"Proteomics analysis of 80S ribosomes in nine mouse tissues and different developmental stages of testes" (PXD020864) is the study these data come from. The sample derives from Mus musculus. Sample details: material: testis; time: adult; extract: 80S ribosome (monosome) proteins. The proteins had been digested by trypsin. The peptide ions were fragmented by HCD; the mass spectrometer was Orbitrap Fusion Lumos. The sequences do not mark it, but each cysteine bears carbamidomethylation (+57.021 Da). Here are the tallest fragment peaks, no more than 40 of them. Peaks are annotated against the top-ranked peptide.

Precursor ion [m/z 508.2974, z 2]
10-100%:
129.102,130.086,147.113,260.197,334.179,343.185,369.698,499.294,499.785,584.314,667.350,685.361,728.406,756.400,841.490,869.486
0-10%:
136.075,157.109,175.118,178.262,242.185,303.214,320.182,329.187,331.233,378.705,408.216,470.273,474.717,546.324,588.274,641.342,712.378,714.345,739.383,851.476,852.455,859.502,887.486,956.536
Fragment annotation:
b7: 756.400
b8: 869.486
y1: 147.113
a8: 841.490
y1-H2O: 129.102
b6: 685.361
a7: 728.406
y2: 260.197
precursor-NH3^2: 499.785
b6-H2O^2: 334.179
y1-NH3: 130.086
precursor-H2O^2: 499.294
b6-H2O: 667.350
b6^2: 343.185
b7-H2O^2: 369.698
b5: 584.314
y6-H2O^2: 329.187
b4: 470.273
b7^2: 378.705
y3: 331.233
b8-H2O: 851.476
y2-H2O: 242.185
b7-NH3: 739.383
b8-NH3: 852.455
y5: 546.324
Proposed peptides:
1. RALENTAIK [99%]
Modifications: none | Elemental formula: C43H78N14O14 | Explained intensity: 87% | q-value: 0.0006 | Observed mass: 1014.580 Da | Order not fixed by the main ion series: R1-E4